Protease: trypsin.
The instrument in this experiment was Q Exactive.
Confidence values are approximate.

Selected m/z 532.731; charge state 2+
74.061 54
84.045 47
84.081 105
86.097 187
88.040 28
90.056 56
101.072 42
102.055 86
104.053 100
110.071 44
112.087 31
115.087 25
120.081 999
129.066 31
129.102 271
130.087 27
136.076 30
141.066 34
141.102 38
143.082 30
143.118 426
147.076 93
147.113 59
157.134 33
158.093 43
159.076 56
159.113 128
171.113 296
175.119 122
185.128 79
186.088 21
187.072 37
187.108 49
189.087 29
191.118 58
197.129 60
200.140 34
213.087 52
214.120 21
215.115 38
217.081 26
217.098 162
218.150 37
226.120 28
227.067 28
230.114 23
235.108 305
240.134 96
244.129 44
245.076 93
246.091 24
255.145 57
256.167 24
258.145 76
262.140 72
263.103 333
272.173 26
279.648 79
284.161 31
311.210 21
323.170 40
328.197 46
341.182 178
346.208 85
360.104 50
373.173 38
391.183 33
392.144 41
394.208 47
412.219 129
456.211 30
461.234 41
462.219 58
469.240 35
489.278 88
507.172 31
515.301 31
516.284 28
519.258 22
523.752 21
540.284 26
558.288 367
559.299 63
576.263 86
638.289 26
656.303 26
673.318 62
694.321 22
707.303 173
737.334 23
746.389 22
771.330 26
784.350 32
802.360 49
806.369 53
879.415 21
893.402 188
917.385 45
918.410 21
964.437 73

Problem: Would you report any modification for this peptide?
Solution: No reportable modification.

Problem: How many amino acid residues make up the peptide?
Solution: It contains 10 residues.

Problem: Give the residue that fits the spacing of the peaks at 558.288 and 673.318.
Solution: Observed difference: 115.030. Matching residue: aspartate (D). Residue mass: 115.027.

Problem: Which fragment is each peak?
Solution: 90.056 is y1, 147.076 is y2, 346.208 is y4, 461.234 is y5, 558.288 is y6, 279.648 is y6++, 673.318 is y7, 802.360 is y8, 917.385 is y9, 263.103 is b2, 392.144 is b3, 507.172 is b4, 129.066 is y2-H2O, 328.197 is y4-H2O, 784.350 is y8-H2O, 235.108 is a2, 341.182 is internal PDK, 360.104 is internal DED, 412.219 is internal PDKA, 456.211 is internal DPDK, 469.240 is internal PDKAG, 84.045 is imm E-H2O, 84.081 is imm K-NH3, 88.040 is imm D, 102.055 is imm E, 120.081 is imm F

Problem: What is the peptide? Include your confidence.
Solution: {"FDEDPDKAGA": "firm, 99%"}

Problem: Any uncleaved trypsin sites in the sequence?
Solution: The sequence shows 1: after K7.